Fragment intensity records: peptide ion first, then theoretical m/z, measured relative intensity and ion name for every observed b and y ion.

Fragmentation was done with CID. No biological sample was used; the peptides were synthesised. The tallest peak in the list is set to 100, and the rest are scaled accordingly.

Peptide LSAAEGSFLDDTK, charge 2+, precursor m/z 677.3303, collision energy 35
201.123,2 b2
248.160,9 y2
272.160,4 b3
343.198,8 b4
363.187,7 y3
413.203,1 y7^2
472.240,14 b5
478.214,20 y4
506.235,2 y9^2
529.262,4 b6
541.754,2 y10^2
577.272,20 y11^2
591.298,15 y5
616.294,3 b7
620.788,8 y12^2
738.367,21 y6
763.362,5 b8
825.399,20 y7
876.446,7 b9
882.420,100 y8
991.473,8 b10
1011.463,50 y9
1082.500,26 y10
1106.500,13 b11
1153.537,24 y11
1207.548,3 b12
1240.569,5 y12

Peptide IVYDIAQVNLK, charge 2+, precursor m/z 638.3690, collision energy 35
213.160,18 b2
260.197,4 y2
301.187,1 y5^2
336.706,1 y6^2
374.240,28 y3
376.223,5 b3
393.248,2 y7^2
450.761,1 y8^2
473.308,30 y4
491.250,25 b4
532.293,52 y9^2
581.827,4 y10^2
601.367,39 y5
604.334,33 b5
672.404,96 y6
675.371,20 b6
785.488,24 y7
803.430,15 b7
900.515,27 y8
902.498,23 b8
1016.541,6 b9
1063.578,100 y9
1129.625,11 b10
1162.647,2 y10

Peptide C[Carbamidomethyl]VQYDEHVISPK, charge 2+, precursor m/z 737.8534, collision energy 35
244.166,12 y2
260.106,7 b2
331.198,5 y3
388.165,3 b3
444.282,8 y4
462.743,5 y8^2
516.216,14 b8^2
543.350,27 y5
544.275,55 y9^2
551.228,13 b4
608.304,14 y10^2
616.274,10 b10^2
657.838,4 y11^2
664.801,17 b11^2
666.255,33 b5
680.409,100 y6
795.298,36 b6
809.452,10 y7
924.479,8 y8
932.357,13 b7
1031.425,7 b8
1087.542,4 y9
1144.509,3 b9
1215.600,3 y10
1231.541,37 b10
1314.669,1 y11
1328.594,13 b11

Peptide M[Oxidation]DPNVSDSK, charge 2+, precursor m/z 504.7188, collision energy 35
147.113,4 y1
234.145,18 y2
263.070,48 b2
268.140,1 y5^2
325.161,2 y6^2
349.172,6 y3
360.122,5 b3
373.688,10 y7^2
431.201,5 y8^2
436.204,33 y4
474.165,38 b4
535.272,6 y5
573.234,20 b5
649.315,7 y6
660.266,4 b6
746.368,100 y7
775.293,17 b7
861.395,9 y8
862.325,6 b8

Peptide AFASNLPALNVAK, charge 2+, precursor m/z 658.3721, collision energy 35
218.150,2 y2
219.113,4 b2
290.150,4 b3
317.218,2 y3
377.182,4 b4
413.263,1 y8^2
431.261,9 y4
470.285,1 y9^2
491.225,5 b5
513.801,3 y10^2
544.345,3 y5
549.319,22 y11^2
604.309,28 b6
615.382,2 y6
622.854,3 y12^2
701.362,1 b7
712.435,100 y7
772.399,1 b8
825.519,27 y8
885.483,6 b9
939.562,17 y9
999.526,2 b10
1026.594,12 y10
1097.631,7 y11
1098.594,7 b11
1169.631,1 b12

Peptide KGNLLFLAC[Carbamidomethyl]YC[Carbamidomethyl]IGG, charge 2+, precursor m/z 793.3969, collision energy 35
246.145,6 y3
300.167,2 b3
406.175,6 y4
413.251,4 b4
429.266,1 b8^2
509.281,6 b9^2
526.335,34 b5
569.239,11 y5
590.813,6 b10^2
670.828,37 b11^2
673.403,55 b6
727.370,100 b12^2
729.269,39 y6
755.881,45 b13^2
786.487,32 b7
800.307,2 y7
857.524,54 b8
913.391,26 y8
1017.555,21 b9
1060.459,23 y9
1173.543,4 y10
1180.618,19 b10
1286.627,1 y11
1340.649,22 b11
1400.670,1 y12
1453.733,1 b12
1457.692,1 y13

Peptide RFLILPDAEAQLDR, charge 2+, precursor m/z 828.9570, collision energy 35
290.146,1 y2
304.177,1 b2
403.230,1 y3
417.261,2 b3
428.258,1 b7^2
459.220,1 y8^2
463.777,1 b8^2
507.746,1 y9^2
528.298,1 b9^2
530.345,7 b4
531.289,3 y4
563.816,1 b10^2
564.288,1 y10^2
602.326,35 y5
643.429,18 b5
677.372,1 y12^2
684.388,1 b12^2
731.368,1 y6
740.482,3 b6
750.906,1 y13^2
802.405,100 y7
855.509,98 b7
917.432,2 y8
926.546,5 b8
1014.485,22 y9
1055.588,28 b9
1126.625,6 b10
1127.569,11 y10
1240.653,5 y11
1254.684,6 b11
1353.737,5 y12
1367.768,3 b12
1482.795,39 b13
1500.806,14 y13

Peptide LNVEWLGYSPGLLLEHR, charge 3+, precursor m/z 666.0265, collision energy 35
221.114,1 y3^2
228.134,14 b2
277.656,1 y4^2
312.178,2 y2
327.203,8 b3
334.198,1 y5^2
419.251,1 y7^2
441.220,2 y3
456.245,8 b4
467.777,8 y8^2
511.293,8 y9^2
554.305,3 y4
621.336,64 y11^2
642.325,11 b5
667.389,1 y5
677.878,27 y12^2
755.409,16 b6
770.917,50 y13^2
780.473,1 y6
812.430,3 b7
835.438,100 y14^2
837.494,2 y7
911.480,1 b16^2
934.547,6 y8
941.994,13 y16^2
975.493,2 b8
1021.579,2 y9
1062.526,1 b9
1159.578,1 b10
1184.642,1 y10
1216.600,1 b11
1241.664,1 y11
1329.684,1 b12
1354.748,1 y12
1442.768,1 b13
1540.827,1 y13

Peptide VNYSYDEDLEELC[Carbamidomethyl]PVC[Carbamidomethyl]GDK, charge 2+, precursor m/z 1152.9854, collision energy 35
377.182,1 b3
464.214,1 b4
479.192,20 y4
539.239,2 y9^2
578.260,1 y5
627.277,4 b5
660.302,1 y11^2
675.313,82 y6
742.304,9 b6
782.337,2 y13^2
835.344,100 y7
871.347,17 b7
948.428,41 y8
964.898,10 y16^2
986.374,10 b8
1046.430,14 y17^2
1077.470,68 y9
1099.458,23 b9
1206.513,46 y10
1228.500,19 b10
1319.597,18 y11
1357.543,21 b11
1434.624,38 y12
1470.627,43 b12
1563.667,16 y13
1630.658,39 b13
1678.693,20 y14
1826.779,18 b15
1841.757,10 y15
1928.789,8 y16
1986.810,9 b16

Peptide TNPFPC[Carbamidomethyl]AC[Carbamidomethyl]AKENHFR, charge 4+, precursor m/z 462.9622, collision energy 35
153.754,1 y3^3
175.119,1 y1
216.098,8 b2
230.127,1 y3^2
277.480,1 y6^3
287.148,1 y4^2
301.159,1 y7^3
313.151,1 b3
322.187,1 y2
351.670,1 y5^2
354.503,1 y8^3
378.182,1 y9^3
415.717,1 y6^2
431.526,1 y10^3
451.236,1 y7^2
459.246,1 y3
463.877,1 y11^3
509.887,1 b13^3
512.899,2 y12^3
531.251,1 y8^2
545.250,100 y13^3
557.272,1 b5
566.769,1 y9^2
583.265,1 y14^3
638.776,1 b11^2
646.785,1 y10^2
695.311,9 y11^2
695.798,9 b12^2
702.332,1 y5
717.302,1 b6
768.845,1 y12^2
788.340,1 b7
817.372,1 y13^2
830.427,1 y6
837.861,1 b14^2
874.393,1 y14^2
901.464,1 y7
1061.495,1 y8

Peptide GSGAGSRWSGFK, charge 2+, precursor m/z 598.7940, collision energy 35
202.082,2 b3
273.119,4 b4
287.141,1 b7^2
294.181,8 y2
330.141,2 b5
351.203,13 y3
380.180,2 b8^2
417.173,3 b6
423.696,4 b9^2
434.227,6 y7^2
438.235,14 y4
452.207,39 b10^2
462.738,15 y8^2
498.257,17 y9^2
525.741,6 b11^2
526.767,58 y10^2
570.283,100 y11^2
573.274,18 b7
624.314,13 y5
759.353,16 b8
780.415,9 y6
846.385,23 b9
867.447,13 y7
903.407,24 b10
924.469,30 y8
995.506,3 y9
1050.475,56 b11
1052.527,7 y10

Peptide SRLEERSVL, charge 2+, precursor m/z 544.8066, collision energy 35
231.170,4 y2
244.140,18 b2
302.177,2 y5^2
308.158,1 b5^2
318.202,5 y3
357.224,20 b3
386.209,64 b6^2
423.240,6 y7^2
429.725,74 b7^2
474.303,54 y4
479.259,95 b8^2
486.267,100 b4
501.291,20 y8^2
603.346,96 y5
615.310,43 b5
732.389,34 y6
771.411,1 b6
845.473,65 y7
858.443,1 b7
957.511,4 b8
1001.574,1 y8

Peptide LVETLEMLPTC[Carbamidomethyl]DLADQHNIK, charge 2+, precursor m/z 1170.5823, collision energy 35
342.202,1 b3
374.240,2 y3
443.250,1 b4
511.299,3 y4
556.334,3 b5
607.285,1 y10^2
639.357,6 y5
685.377,5 b6
706.335,2 y12^2
754.384,5 y6
762.877,1 y13^2
816.417,12 b7
825.421,3 y7
828.398,1 y14^2
892.919,1 y15^2
929.501,13 b8
938.505,9 y8
949.461,1 y16^2
983.966,1 b17^2
999.985,3 y17^2
1026.554,1 b9
1040.988,2 b18^2
1053.532,3 y9
1114.040,1 y19^2
1127.602,1 b10
1213.563,2 y10
1287.632,1 b11
1314.611,2 y11
1402.659,1 b12
1411.663,100 y12
1515.743,1 b13
1524.748,15 y13
1586.780,1 b14
1655.788,7 y14
1701.807,2 b15
1784.831,5 y15
1829.866,1 b16
1897.915,1 y16
1966.925,2 b17
1998.962,1 y17